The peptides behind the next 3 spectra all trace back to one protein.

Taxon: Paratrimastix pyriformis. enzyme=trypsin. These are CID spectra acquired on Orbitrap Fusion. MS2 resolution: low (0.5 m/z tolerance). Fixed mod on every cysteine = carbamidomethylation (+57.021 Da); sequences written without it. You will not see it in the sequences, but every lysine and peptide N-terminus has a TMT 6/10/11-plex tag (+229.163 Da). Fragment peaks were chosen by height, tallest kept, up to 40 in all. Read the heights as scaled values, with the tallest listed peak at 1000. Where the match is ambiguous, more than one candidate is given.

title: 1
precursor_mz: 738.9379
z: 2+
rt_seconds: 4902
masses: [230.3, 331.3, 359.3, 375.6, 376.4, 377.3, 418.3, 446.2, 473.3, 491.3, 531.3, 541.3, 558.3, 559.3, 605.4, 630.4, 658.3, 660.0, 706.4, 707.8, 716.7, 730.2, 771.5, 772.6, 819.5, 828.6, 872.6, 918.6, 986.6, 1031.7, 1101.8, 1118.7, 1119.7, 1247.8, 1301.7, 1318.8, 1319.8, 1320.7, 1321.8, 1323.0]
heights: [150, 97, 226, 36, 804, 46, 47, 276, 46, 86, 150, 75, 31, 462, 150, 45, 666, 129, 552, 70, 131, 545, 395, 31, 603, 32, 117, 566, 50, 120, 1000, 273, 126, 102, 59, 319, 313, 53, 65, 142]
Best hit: ESIVITNDK
Confidence: almost certain, 99%
Labelled peaks: 331.3 = a1, 359.3 = b1, 376.4 = y1, 377.3 = y1 iso1, 418.3 = a2, 446.2 = b2, 473.3 = y2-H2O, 491.3 = y2, 531.3 = a3, 541.3 = b3-H2O, 559.3 = b3, 605.4 = y3, 630.4 = a4, 658.3 = b4, 706.4 = y4, 730.2 = p-H2O++, 771.5 = b5, 772.6 = b5 iso1, 819.5 = y5, 872.6 = b6, 918.6 = y6, 986.6 = b7, 1031.7 = y7, 1101.8 = b8, 1118.7 = y8, 1119.7 = y8 iso1

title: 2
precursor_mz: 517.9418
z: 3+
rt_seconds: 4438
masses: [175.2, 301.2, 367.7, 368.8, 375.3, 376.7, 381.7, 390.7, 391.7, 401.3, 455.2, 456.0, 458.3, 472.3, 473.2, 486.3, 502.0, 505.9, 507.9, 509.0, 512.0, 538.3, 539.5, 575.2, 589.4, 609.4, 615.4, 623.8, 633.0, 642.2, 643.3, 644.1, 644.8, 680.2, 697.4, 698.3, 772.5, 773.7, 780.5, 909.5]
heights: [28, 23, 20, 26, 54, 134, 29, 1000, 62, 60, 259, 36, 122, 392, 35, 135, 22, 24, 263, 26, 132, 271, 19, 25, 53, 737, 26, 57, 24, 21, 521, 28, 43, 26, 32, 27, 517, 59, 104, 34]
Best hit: NGLEHYAYSLR
Confidence: almost certain, 99%
Labelled peaks: 175.2 = y1, 375.3 = y3, 381.7 = b5-H2O++, 390.7 = b5++, 401.3 = b2, 455.2 = y7++, 472.3 = b6++, 486.3 = a3, 507.9 = b7++, 512.0 = p-H2O+++, 538.3 = y4, 539.5 = y4 iso1, 589.4 = b8++, 609.4 = y5, 633.0 = b9++, 643.3 = b4, 644.1 = b4 iso1, 772.5 = y6, 780.5 = b5, 909.5 = y7

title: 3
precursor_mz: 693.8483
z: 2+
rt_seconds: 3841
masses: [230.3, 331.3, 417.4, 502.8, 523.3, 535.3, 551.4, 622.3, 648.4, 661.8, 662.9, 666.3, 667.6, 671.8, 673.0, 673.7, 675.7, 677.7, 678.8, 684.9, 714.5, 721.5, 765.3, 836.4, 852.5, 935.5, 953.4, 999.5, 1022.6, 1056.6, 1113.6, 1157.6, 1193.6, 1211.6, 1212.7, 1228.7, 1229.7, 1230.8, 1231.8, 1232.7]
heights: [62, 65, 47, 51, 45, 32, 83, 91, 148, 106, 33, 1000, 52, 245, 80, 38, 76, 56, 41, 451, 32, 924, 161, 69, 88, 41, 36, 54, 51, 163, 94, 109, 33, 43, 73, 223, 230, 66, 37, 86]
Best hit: TGYDVSTCVR
Confidence: almost certain, 99%
Labelled peaks: 331.3 = b1, 523.3 = a3, 535.3 = y4, 551.4 = b3, 622.3 = y5, 648.4 = b4-H2O, 666.3 = b4, 684.9 = p-H2O++, 721.5 = y6, 765.3 = b5, 836.4 = y7, 852.5 = b6, 935.5 = b7-H2O, 953.4 = b7, 999.5 = y8, 1056.6 = y9, 1113.6 = b8, 1212.7 = b9

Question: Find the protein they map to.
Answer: Luminal-binding protein 4 (PAPYR_3039, A0ABQ8UTB7).

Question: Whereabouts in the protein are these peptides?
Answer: TGYDVSTCVR (380-389), ESIVITNDK (628-636), NGLEHYAYSLR (669-679).

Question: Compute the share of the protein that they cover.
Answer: 30 of 764 residues, which is 4%.